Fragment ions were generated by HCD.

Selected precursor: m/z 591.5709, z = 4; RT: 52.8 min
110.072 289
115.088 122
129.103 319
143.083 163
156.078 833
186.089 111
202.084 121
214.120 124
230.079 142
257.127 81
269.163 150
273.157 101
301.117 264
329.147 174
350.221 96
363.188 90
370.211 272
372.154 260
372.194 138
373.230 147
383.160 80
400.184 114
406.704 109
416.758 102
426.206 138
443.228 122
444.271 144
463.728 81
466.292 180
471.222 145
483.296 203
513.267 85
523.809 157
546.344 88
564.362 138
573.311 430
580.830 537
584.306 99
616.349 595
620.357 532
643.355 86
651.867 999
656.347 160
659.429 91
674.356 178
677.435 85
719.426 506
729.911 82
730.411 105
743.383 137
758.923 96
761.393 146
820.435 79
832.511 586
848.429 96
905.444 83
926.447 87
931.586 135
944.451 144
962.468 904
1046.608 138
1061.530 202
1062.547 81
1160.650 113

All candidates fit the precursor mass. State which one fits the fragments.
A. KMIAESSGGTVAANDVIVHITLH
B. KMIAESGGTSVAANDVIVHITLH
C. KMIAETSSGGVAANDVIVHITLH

C

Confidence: 99%
Fragment ions:
156.078 y1 +H
269.163 y2 +L
370.211 y3 +T
483.296 y4 +I
620.357 y5 +H
719.426 y6 +V
832.511 y7 +I
416.758 y7^2+
931.586 y8 +V
466.292 y8^2+
1046.608 y9 +D
523.809 y9^2+
1160.650 y10 +N
580.830 y10^2+
616.349 y11^2+ +A
651.867 y12^2+ +A
729.911 y14^2+ +GV
373.230 b3 +KMI
444.271 b4 +A
573.311 b5 +E
674.356 b6 +T
761.393 b7 +S
848.429 b8 +S
905.444 b9 +G
962.468 b10 +G
1061.530 b11 +V
643.355 y12-NH3^2+
656.347 b6-H2O
743.383 b7-H2O
372.194 b7-H2O^2+
944.451 b10-H2O
820.435 a8
115.088 int. AA-CO
143.083 int. AA
186.089 int. AN
202.084 int. SGG
214.120 int. GGV
230.079 int. ND
257.127 int. AAN
301.117 int. AND
329.147 int. NDV
350.221 int. IVH
372.154 int. AAND
400.184 int. ANDV
110.072 imm(H)
730.411 y14^2+ isotope